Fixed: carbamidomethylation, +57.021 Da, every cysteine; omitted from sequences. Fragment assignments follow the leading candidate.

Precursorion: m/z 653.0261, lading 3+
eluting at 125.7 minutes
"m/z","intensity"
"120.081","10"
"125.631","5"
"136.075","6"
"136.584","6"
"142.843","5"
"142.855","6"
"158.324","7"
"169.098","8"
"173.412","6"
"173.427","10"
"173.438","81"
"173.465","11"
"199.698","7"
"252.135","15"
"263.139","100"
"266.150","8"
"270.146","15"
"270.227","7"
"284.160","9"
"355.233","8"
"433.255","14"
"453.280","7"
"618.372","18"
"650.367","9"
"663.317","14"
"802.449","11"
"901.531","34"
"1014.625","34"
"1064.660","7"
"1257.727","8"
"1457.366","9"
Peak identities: y2 (263.139) | b6 (618.372) | b8 (802.449) | b9 (901.531) | b10 (1014.625) | b2-17 (169.098) | b3-17 (266.150) | internal PAT-18 (252.135) | internal PAT (270.146) | internal VPS (284.160) | internal PHVV (433.255) | Imm-F (120.081) | Imm-Y (136.075)
Call: GKPHVVPSVLPATFYTPF (90%)
Mods: none | Calculated monoisotopic mass: 1956.0509 Da | Explained intensity: 57% | Organism: Mus musculus | Measured neutral mass: 1956.056 Da | Termini: one end was not made by the enzyme | Stretches of unproven order: G1-V6, P7-S8, P11-T16, P17-F18

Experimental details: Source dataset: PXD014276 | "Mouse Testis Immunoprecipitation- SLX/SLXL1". The sample was obtained from Mus musculus. Experimental condition: material: testis lysate; treatment: SLX/SLXL1 antibody immunoprecipitation. Cleaved with trypsin. Fragmentation method: HCD.